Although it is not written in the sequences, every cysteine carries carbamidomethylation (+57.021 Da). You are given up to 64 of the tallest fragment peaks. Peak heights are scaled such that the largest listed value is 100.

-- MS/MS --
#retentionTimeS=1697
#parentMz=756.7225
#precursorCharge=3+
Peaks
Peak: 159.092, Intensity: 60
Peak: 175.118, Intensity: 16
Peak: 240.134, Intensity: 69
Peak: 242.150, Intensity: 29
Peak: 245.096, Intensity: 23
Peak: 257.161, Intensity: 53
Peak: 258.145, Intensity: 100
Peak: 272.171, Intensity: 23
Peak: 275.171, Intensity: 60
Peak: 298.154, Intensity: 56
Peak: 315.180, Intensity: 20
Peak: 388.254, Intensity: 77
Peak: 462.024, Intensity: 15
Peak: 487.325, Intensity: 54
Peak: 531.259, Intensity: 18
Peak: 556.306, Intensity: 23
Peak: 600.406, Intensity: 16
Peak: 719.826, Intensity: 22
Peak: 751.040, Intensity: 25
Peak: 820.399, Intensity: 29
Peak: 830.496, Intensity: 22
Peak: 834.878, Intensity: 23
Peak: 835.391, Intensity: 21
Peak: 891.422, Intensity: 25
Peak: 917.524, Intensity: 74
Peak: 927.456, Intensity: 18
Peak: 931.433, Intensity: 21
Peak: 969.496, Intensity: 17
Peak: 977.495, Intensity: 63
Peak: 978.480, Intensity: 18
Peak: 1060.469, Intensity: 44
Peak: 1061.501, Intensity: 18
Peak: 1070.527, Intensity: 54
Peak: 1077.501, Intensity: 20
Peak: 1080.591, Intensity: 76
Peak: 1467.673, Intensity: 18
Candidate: KWTDNTGQEKYSTEIVLQK (very high, 99%)
Error: +1.0 ppm
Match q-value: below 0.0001
Source protein: Single-stranded DNA-binding protein (ssb, Q9A894)
Position in protein: 88-106
Organism: Caulobacter vibrioides
Residues whose order the peaks leave open: T3-D4, N5-Q8, T13-E14, Q18-K19
Labelled peaks:
imm. W	159.092
int(LQ)	242.150
y2-H2O	257.161
y2-NH3	258.145
y2	275.171
b2-NH3	298.154
b2	315.180
y3	388.254
y4	487.325
b4	531.259
y5	600.406
b12 2+	719.826
prec-NH3 3+	751.040
y7	830.496
b14 2+	834.878
b15 2+	891.422
y8	917.524
b8	931.433
y17 2+	977.495
b9	1060.469
y18 2+	1070.527
y9	1080.591

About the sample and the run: Derived from Caulobacter vibrioides. Protease for the digest: trypsin. Which instrument and fragmentation? Q Exactive Plus and HCD.